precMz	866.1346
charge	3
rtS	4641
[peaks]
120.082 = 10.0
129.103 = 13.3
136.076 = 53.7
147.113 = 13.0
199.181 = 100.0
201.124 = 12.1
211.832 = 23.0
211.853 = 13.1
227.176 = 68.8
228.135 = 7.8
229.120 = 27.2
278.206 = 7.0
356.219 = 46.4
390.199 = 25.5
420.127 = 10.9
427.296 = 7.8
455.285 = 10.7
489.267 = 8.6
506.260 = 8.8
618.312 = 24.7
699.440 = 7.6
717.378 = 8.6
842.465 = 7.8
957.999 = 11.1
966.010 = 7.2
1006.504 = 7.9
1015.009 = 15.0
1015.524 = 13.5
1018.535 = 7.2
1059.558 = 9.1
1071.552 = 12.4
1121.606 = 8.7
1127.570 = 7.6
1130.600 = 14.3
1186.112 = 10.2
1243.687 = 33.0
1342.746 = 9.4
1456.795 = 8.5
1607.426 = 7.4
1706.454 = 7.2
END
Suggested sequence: LIEVLNDNTQNVLADKVVEVNEK, probability 99%
Chemical formula: C112H190N30O40; Precursor mass error: +2.5 ppm; Cleavages seen: 15 of 22; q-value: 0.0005; Protein match: Nuclease SbcCD subunit C (sbcC, Q18AP3); Residues: 108-130; Protein's organism: Clostridioides difficile
What each peak is:
129.10	y1-H2O
147.11	y1
199.18	a2
201.12	internal EV-CO
227.18	b2
228.14	internal LN
229.12	internal EV
356.22	b3
390.20	y3
455.29	b4
489.27	y4
618.31	y5
717.38	y6
958.00	y17²⁺
1006.50	y18-NH3²⁺
1015.01	y18²⁺
1059.56	y9
1071.55	y19²⁺
1130.60	y10
1243.69	y11
1342.75	y12
1456.80	y13

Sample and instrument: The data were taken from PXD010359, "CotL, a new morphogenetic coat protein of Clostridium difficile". Sample organism: Clostridioides difficile 630. Spore protein pellets in 8 M urea/100 mM NH4HCO3, sonicated, reduced (TCEP), alkylated (iodoacetamide), digested with Lys-C then trypsin, C18 desalted; nLC-1000 coupled to Q Exactive HF, DDA. Sample details: strain: 630; material: spores; extract: total spore proteins, urea 8 M. Enzyme used for proteolysis: trypsin. The instrument in this experiment was Q Exactive HF; ions were fragmented by HCD.